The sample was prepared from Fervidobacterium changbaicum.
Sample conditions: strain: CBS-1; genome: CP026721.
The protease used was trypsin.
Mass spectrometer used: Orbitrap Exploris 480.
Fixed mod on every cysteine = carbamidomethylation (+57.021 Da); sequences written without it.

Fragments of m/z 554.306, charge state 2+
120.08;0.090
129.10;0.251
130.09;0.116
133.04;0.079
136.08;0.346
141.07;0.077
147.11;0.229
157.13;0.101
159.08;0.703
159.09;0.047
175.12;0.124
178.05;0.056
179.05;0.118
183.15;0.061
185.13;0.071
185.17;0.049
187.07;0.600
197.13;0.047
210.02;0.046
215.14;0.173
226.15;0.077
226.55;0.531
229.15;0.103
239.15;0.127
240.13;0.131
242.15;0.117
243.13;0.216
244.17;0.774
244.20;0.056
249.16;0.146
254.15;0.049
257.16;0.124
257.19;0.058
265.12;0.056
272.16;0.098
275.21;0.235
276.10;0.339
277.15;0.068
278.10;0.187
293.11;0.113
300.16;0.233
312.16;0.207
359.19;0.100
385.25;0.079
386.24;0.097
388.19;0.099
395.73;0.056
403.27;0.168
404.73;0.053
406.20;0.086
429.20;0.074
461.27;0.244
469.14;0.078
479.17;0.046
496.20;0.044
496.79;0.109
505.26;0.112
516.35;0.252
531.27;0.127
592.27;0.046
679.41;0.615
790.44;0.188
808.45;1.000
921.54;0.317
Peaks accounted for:
| m/z | ion |
|---|---|
| 147.11 | y1 +K |
| 275.21 | y2 +K |
| 403.27 | y3 +Q |
| 516.35 | y4 +L |
| 679.41 | y5 +Y |
| 808.45 | y6 +E |
| 404.73 | y6^2 |
| 921.54 | y7 +I |
| 461.27 | y7^2 |
| 496.79 | y8^2 +A |
| 187.07 | b2 +DA |
| 300.16 | b3 +I |
| 429.20 | b4 +E |
| 592.27 | b5 +Y |
| 129.10 | y1-H2O |
| 130.09 | y1-NH3 |
| 385.25 | y3-H2O |
| 386.24 | y3-NH3 |
| 790.44 | y6-H2O |
| 395.73 | y6-H2O^2 |
| 159.08 | a2 |
| 272.16 | a3 |
| 157.13 | int(AI-CO) |
| 185.13 | int(AI) |
| 215.14 | int(IE-CO) |
| 242.15 | int(LQ) |
| 243.13 | int(IE) |
| 249.16 | int(YL-CO) |
| 257.16 | int(QK) |
| 265.12 | int(EY-CO) |
| 277.15 | int(YL) |
| 293.11 | int(EY) |
| 388.19 | int(IEY-H2O) |
| 406.20 | int(IEY) |
| 136.08 | imm Y |
Candidate: DAIEYLQKK
How sure: 99%
Modifications: none
Monoisotopic mass: 1106.5972 Da
Backbone bonds with an ion: 8 of 8
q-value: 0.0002
Source protein: Ion-translocating oxidoreductase complex subunit C (rnfC, A0ABX5QUL3)
Position in protein: 206-214
Residues whose order the peaks leave open: none